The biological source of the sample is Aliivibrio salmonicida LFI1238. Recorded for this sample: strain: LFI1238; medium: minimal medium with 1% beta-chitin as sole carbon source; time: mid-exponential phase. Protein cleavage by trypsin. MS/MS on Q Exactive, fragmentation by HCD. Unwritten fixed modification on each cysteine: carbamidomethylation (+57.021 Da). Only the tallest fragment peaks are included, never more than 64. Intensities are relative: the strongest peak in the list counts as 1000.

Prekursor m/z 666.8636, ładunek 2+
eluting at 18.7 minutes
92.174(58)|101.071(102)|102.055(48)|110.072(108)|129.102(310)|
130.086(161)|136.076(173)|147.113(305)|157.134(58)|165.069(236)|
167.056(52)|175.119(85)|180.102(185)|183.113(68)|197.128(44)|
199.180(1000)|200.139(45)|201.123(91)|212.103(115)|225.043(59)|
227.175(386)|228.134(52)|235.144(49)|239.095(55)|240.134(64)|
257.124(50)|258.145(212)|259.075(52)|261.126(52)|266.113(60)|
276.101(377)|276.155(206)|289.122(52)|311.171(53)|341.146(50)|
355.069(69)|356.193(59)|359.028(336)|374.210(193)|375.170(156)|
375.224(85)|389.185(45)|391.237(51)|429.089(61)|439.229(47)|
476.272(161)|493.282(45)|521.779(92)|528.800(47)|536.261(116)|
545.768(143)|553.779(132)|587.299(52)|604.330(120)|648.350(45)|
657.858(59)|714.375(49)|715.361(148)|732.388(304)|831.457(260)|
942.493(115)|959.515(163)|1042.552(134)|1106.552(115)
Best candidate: LIM(ox)QVQQTVEK
Match confidence: 99%
Competing matches: none
Chemical formula: C57H101N15O19S | Calculated monoisotopic mass: 1331.7119 Da | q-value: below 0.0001 | Protein match: Chaperone protein skp (VSAL_I2418, B6EK48) | Organism: Aliivibrio salmonicida | Measured neutral mass: 1331.713 Da | Order taken from the database: none
Labelled peaks: 147.113: y1+, 276.155: y2+, 375.224: y3+, 476.272: y4+, 604.330: y5+, 732.388: y6+, 831.457: y7+, 959.515: y8+, 1106.552: y9+, 553.779: y9++, 227.175: b2+, 374.210: b3+, 129.102: y1-H2O+, 130.086: y1-NH3+, 258.145: y2-H2O+, 587.299: y5-NH3+, 714.375: y6-H2O+, 715.361: y6-NH3+, 942.493: y8-NH3+, 1042.552: y9-CH4SO+, 521.779: y9-CH4SO++, 199.180: a2+, 657.858: parent-H2O++, 183.113: int(TV-H2O), 200.139: int(QV-CO), 201.123: int(TV), 228.134: int(QV), 257.124: int(QQ), 261.126: int(IM(ox)), 276.101: int(M(ox)Q), 356.193: int(QVQ), 375.170: int(M(ox)QV), 389.185: int(IM(ox)Q), 101.071: Q immonium, 102.055: E immonium